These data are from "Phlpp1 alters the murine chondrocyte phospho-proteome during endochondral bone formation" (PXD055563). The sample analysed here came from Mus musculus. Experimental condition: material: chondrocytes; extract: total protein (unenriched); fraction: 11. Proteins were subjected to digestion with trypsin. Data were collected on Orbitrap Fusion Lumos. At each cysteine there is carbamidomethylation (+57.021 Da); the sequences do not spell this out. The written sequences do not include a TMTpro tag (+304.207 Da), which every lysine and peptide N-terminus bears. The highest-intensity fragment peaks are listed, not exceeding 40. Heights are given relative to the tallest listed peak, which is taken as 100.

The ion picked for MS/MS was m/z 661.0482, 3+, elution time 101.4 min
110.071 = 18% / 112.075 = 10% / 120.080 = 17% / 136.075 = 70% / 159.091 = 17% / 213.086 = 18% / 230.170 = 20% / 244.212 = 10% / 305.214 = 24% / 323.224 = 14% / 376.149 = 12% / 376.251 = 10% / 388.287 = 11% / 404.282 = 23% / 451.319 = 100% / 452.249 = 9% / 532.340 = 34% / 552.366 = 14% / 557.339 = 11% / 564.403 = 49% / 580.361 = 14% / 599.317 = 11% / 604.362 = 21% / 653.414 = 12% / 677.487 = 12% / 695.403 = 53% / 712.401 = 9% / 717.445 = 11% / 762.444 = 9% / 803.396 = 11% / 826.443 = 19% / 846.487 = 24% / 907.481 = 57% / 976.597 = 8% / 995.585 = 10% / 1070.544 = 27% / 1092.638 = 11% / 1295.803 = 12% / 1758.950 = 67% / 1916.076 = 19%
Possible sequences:
* VQYPDYYAIIK (99%)
Mods: only the fixed ones; Chemical formula: C83[13C]14H147N15[15N]4O24; Precursor error: +0.5 ppm; Share of listed intensity explained: 53%; Bonds covered: 8 of 10; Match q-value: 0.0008; Protein: Protein polybromo-1 (Pbrm1, Q8BSQ9); Residues: 215-225; Organism: Mus musculus; Order taken from the database: P4-D5, Y7-A8
Ions assigned: {"451.319": "y1", "564.403": "y2", "677.487": "y3", "404.282": "b1", "532.340": "b2", "695.403": "b3", "907.481": "b5", "1070.544": "b6", "213.086": "int PD", "376.149": "int YPD", "136.075": "imm Y", "305.214": "intact tag"}